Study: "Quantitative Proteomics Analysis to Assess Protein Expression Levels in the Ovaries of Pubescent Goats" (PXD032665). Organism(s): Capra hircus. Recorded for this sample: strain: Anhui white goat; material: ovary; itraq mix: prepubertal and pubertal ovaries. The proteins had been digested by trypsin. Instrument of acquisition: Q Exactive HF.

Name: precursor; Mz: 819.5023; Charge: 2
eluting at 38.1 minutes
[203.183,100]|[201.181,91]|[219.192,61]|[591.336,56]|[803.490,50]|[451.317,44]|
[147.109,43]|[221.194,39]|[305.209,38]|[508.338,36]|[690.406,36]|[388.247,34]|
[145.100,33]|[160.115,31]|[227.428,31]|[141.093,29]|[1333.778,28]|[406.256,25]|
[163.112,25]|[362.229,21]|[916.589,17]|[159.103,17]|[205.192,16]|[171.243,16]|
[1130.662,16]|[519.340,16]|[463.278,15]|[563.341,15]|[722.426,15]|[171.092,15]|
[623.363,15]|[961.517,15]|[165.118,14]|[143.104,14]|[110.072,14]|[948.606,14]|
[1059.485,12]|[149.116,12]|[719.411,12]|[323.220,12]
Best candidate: [iTRAQ8plex]-TGQVLLVDGK[iTRAQ8plex]
Confidence in the match: 0.99
Formula: C59[13C]14H128N18[15N]2O21
Matched intensity: 34%
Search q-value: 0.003
Observed mass: 1636.990 Da
Peptide ends: one end was not made by the enzyme
Order not fixed by the main ion series: none
Ion assignments:
| m/z | ion |
|---|---|
| 451.317 | y1+ |
| 508.338 | y2+ |
| 623.363 | y3+ |
| 722.426 | y4+ |
| 948.606 | y6+ |
| 406.256 | b1+ |
| 463.278 | b2+ |
| 591.336 | b3+ |
| 690.406 | b4+ |
| 803.490 | b5+ |
| 916.589 | b6+ |
| 1130.662 | b8+ |
| 563.341 | a3+ |
| 305.209 | intact tag |